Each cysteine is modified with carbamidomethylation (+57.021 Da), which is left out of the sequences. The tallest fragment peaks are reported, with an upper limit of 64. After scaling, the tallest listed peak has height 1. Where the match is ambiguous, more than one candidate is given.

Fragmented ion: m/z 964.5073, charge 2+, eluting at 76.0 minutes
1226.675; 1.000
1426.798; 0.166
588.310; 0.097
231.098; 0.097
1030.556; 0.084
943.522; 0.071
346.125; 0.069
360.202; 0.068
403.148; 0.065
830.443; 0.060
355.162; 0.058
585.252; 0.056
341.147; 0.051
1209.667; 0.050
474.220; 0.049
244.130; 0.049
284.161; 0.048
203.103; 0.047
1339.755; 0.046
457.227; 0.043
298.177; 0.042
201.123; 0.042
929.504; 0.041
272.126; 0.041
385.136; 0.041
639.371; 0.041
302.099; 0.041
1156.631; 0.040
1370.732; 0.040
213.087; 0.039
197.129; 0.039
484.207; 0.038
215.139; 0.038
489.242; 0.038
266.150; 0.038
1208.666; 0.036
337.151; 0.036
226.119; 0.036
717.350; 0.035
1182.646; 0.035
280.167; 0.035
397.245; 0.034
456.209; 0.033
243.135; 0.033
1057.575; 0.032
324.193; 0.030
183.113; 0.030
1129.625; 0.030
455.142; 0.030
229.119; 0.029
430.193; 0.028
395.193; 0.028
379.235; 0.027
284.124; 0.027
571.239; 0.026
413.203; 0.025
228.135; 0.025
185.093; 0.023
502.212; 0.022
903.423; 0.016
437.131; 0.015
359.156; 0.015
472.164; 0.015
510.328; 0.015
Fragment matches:
y3 +ANR 360.202
y4 +E 489.242
y5 +V 588.310
y6 +E 717.350
y7 +I 830.443
y8 +V 929.504
y9 +T 1030.556
y10 +V 1129.625
y11 +P 1226.675
y12 +I 1339.755
y13 +S 1426.798
b2 +TE 231.098
b3 +D 346.125
b4 +G 403.148
b5 +V 502.212
y11-H2O 1208.666
y11-NH3 1209.667
b2-H2O 213.087
b4-H2O 385.136
b5-H2O 484.207
b6-H2O 571.239
a2 203.103
a5 474.220
int(SI-H2O) 183.113
int(PV) 197.129
int(SI) 201.123
int(IE-CO) 215.139
int(GVS-H2O) 226.119
int(EV) 229.119
int(IE) 243.135
int(GVS) 244.130
int(DGV) 272.126
int(SIP-H2O) 280.167
int(SIP) 298.177
int(EDG) 302.099
int(DGVS) 359.156
int(VSIP) 397.245
int(PVTVI) 510.328
int(PVTVIE) 639.371
Putative IDs:
- TEDGVSIPVTVIEVEANR | 0.99
Mods: none
Precursor mass error: +5.3 ppm
Intensity explained: 76%
Bonds covered: 14 of 17
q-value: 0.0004
Cleavage: one end was not made by the enzyme
Order taken from the database: T1-E2, A16-R18

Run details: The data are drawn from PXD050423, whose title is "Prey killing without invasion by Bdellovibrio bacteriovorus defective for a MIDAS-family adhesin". Recorded for this sample: organism: Escherichia coli prey with Bdellovibrio bacteriovorus predator; strain: B. bacteriovorus HD100 Δbd0875 on E. coli S17-1; material: empty bdelloplasts enriched by Percoll gradient; genotype: predator deletion of bd0875 (MIDAS adhesin). Protease for the digest: trypsin. Spectra were acquired by HCD fragmentation; the instrument was Q Exactive.